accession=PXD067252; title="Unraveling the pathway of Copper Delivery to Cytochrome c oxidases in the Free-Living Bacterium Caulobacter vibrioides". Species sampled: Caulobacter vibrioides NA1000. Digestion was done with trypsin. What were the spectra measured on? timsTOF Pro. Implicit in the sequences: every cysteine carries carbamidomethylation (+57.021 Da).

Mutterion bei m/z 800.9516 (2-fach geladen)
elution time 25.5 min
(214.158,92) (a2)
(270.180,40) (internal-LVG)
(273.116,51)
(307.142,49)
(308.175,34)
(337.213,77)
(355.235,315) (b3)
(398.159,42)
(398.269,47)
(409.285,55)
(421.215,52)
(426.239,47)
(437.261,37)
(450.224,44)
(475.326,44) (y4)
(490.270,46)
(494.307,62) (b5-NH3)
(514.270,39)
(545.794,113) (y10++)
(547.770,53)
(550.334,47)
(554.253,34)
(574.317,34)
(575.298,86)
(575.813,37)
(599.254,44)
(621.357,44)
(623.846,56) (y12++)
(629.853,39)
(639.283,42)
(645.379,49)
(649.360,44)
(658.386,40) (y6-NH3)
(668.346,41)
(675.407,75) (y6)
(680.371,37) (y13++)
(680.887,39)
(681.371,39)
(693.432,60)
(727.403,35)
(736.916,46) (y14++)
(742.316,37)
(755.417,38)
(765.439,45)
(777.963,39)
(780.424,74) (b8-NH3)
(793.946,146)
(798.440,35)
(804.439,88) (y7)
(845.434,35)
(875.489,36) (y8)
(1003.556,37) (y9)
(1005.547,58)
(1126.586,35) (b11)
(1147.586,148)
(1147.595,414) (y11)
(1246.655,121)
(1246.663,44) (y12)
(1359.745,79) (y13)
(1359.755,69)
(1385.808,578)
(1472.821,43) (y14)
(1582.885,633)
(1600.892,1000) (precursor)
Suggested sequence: QILVGSQAEAESIKK
Probability: 0.50
Could also be: QIIVGSQAEAESIKK (prob. 0.50)
These differ only by I and L, which have the same mass.
Neutral mass: 1599.889 Da